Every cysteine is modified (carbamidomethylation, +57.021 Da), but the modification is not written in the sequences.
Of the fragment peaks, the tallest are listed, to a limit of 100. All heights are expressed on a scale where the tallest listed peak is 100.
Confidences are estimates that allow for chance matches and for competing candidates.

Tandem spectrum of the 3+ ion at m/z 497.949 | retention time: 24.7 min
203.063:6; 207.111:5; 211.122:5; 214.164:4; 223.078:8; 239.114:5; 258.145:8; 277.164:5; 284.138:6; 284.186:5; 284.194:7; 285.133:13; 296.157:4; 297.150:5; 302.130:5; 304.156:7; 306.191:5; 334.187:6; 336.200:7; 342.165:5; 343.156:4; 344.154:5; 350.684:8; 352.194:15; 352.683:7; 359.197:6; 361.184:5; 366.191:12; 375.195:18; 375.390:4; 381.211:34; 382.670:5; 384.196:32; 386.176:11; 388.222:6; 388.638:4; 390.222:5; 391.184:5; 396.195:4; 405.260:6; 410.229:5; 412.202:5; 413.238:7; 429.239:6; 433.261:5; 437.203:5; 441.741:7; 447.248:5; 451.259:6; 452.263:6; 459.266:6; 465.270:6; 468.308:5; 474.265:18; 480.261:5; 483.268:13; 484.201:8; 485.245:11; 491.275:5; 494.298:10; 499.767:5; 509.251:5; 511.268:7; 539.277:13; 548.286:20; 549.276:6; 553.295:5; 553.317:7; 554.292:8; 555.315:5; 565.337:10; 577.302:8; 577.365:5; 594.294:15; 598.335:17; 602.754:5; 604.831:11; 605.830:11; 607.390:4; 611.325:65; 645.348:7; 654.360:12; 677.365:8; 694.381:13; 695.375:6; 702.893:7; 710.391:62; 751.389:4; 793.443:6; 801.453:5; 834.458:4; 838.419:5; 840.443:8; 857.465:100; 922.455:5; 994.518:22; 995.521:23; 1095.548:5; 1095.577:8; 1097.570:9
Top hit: ALVITHFVHVAER
Assignment confidence: 0.99
Not ruled out: none close
Mods: none
Chemical formula: C69H110N20O17
Monoisotopic mass: 1490.8358 Da
Bonds covered: 10 of 12
From protein: RAS guanyl-releasing protein 2 (Rasgrp2, Q9QUG9)
Residues: 221-233
Species: Mus musculus
Measured neutral mass: 1490.825 Da
Matched peaks:
y_7	857.465
y_5	611.325
y_6	710.391
y_8 M+1	995.521
y_8	994.518
y_9^2	548.286
y_4	474.265
y_3	375.195
y_5-NH3	594.294
int ITH	352.194
int FVHV	483.268
y_9-H2O^2	539.277
y_11^2	654.360
y_10^2	604.831
y_9	1095.577
y_7-NH3	840.443
int VHV	336.200
y_2	304.156
b_3	284.194
y_11-H2O^2	645.348
y_7^2	429.239
int ITH-H2O	334.187

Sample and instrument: Sample organism: Mus musculus. Sample conditions: material: spleen macrophages; health: beta-thalassemia; genotype: Hbbth3/+ (heterozygous beta1/beta2 globin deletion). For digestion, trypsin was used. Instrument of acquisition: timsTOF Pro 2.